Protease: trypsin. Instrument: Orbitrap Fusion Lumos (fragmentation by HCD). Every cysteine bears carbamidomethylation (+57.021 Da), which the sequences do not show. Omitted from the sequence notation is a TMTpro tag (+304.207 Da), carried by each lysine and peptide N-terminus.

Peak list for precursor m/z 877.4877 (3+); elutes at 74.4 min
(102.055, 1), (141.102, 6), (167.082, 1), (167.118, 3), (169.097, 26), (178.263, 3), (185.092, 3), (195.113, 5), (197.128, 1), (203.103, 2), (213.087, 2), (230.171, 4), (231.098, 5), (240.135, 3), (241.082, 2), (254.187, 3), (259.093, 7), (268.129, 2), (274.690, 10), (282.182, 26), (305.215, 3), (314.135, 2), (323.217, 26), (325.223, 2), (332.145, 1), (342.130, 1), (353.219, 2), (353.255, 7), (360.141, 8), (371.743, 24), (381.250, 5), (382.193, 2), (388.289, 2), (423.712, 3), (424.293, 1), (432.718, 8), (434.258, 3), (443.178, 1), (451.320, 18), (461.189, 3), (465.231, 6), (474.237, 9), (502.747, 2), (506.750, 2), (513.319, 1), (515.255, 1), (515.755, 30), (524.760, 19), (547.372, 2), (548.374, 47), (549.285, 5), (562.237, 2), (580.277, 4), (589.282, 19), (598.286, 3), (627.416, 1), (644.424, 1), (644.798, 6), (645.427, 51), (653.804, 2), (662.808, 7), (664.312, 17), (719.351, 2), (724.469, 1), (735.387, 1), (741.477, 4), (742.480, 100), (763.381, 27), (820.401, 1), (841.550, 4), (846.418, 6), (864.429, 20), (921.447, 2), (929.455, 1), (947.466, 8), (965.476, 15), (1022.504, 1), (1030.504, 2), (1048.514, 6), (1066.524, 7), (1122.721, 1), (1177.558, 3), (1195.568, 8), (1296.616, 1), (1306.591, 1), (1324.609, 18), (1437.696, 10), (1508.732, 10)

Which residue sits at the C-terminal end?
Lysine, written K.

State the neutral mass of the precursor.
A neutral mass of 2629.441 Da follows from (m/z − 1.00728) × 3.

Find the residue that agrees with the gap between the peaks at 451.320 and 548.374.
Measured gap 97.054 versus residue mass 97.053: a match to proline (P).

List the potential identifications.
EDDVTTTEELAPALVPPPK
Est. probability: 99%

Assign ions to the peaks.
102.055: immonium E, 141.102: internal AP-CO, 167.118: internal PP-CO, 169.097: internal AP, 185.092: internal TT-H2O, 195.113: internal PP, 197.128: internal VP, 203.103: internal TT, 213.087: internal TE-H2O, 231.098: internal TE, 240.135: internal APA, 241.082: internal EE-H2O, 259.093: internal EE, 274.690: y2 2+, 282.182: internal LAP, 305.215: whole tag, 314.135: internal TTE-H2O, 323.217: y3 2+, 332.145: internal TTE, 342.130: internal TEE-H2O, 353.219: internal LAPA, 360.141: internal TEE, 371.743: y4 2+, 381.250: internal PALV, 434.258: b1, 451.320: y1, 461.189: internal TTEE, 548.374: y2, 549.285: b2, 627.416: y3-H2O, 645.427: y3, 664.312: b3, 724.469: y4-H2O, 735.387: a4, 742.480: y4, 763.381: b4, 841.550: y5, 846.418: b5-H2O, 864.429: b5, 947.466: b6-H2O, 965.476: b6, 1048.514: b7-H2O, 1066.524: b7, 1122.721: y8, 1177.558: b8-H2O, 1195.568: b8, 1296.616: a9, 1306.591: b9-H2O, 1324.609: b9, 1437.696: b10, 1508.732: b11

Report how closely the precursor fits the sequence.
+2.5 ppm, based on a calculated m/z of 877.4855.

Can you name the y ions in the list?
y1, y2, y3, y4, y5 and y8.

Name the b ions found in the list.
b1, b2, b3, b4, b5, b6, b7, b8, b9, b10 and b11.

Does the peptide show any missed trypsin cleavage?
No.